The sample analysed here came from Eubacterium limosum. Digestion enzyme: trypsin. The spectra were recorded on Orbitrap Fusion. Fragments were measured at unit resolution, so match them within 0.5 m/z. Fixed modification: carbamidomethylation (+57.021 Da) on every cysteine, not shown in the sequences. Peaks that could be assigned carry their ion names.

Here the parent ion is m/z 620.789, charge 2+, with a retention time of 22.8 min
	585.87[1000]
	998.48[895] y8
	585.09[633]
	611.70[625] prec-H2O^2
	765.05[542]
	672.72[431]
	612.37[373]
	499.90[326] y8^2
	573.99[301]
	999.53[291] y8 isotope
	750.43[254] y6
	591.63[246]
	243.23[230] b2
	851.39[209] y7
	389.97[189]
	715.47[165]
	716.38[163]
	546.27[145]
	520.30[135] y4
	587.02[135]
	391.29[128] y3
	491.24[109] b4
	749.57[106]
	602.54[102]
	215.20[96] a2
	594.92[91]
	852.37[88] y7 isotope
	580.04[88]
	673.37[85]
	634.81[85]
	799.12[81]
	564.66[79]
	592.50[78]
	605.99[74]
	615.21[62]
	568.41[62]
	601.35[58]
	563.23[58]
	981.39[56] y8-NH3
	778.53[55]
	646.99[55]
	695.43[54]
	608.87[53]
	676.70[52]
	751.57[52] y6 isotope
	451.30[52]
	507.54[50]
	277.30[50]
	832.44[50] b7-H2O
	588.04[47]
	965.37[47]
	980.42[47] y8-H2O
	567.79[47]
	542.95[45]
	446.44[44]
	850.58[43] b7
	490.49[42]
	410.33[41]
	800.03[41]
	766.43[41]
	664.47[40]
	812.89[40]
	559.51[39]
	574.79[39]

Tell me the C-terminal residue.
R = arginine.

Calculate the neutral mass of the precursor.
Neutral mass: 1239.563 Da; formula: (m/z − 1.00728) × 2.

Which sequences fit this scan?
LEFTETETDR - 0.99

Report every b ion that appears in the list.
b2, b4 and b7.

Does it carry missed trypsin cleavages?
Zero.

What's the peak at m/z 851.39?
The ion y7 accounts for m/z 851.39: the last 7 residues (TETETDR), charge 1+.

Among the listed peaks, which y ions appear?
y3, y4, y6, y7 and y8.